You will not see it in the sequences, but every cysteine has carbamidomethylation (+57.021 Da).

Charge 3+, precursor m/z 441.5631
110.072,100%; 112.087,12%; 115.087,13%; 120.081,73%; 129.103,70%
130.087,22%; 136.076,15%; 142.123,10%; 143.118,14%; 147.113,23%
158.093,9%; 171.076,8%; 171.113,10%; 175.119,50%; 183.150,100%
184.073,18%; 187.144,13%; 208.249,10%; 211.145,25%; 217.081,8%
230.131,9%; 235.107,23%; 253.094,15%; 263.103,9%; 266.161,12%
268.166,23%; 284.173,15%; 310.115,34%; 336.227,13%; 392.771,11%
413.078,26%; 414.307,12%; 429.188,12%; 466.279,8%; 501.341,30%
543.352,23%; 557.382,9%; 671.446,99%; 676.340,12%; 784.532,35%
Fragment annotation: 147.113 y1 +K, 284.173 y2 +H, 676.340 y6, 129.103 y1-18, 130.087 y1-17, 266.161 y2-18, 187.144 a2, 110.072 imm H, 120.081 imm F
Interpretation: LTDFGLSTGFHK, fairly high
Precursor mass error: +0.6 ppm
Share of listed intensity explained: 33%
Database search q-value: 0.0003
Protein match: Serine/threonine-protein kinase cot-1 (cot-1, P38679)
Protein positions: 353-364
Organism: Neurospora crassa
Neutral mass: 1321.667 Da
Stretches of unproven order: L1-L6, S7-F10

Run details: The origin of the sample is Neurospora crassa. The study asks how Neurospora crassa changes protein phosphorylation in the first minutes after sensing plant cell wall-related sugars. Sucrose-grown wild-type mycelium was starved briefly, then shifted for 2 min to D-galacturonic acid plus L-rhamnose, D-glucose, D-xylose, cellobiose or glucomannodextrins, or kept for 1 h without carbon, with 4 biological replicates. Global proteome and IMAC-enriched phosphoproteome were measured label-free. The sample: strain: FGSC 2489; genotype: wild type; medium: Vogel's salts, pre-grown on 2% sucrose; treatment: D-xylose; dose: 2 mM; time: 2 minute; extract: IMAC phosphopeptide enrichment. enzyme=trypsin. Instrument: Q Exactive.